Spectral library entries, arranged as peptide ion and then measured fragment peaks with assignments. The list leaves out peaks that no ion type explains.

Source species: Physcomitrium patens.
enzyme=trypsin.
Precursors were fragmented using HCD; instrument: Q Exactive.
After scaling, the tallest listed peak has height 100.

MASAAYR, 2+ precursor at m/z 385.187
104.053[87] (immonium M)
131.082[10] (internal AS-CO)
136.076[9] (immonium Y)
158.093[9] (y1-NH3)
159.077[12] (internal AS)
175.090[77] (a2)
175.119[88] (y1)
203.085[31] (b2)
230.113[13] (internal ASA)
321.155[14] (y2-NH3)
409.222[20] (y3)
480.257[15] (y4)
567.290[100] (y5)
620.317[9] (y6-H2O)
638.327[66] (y6)
Assignment confidence: high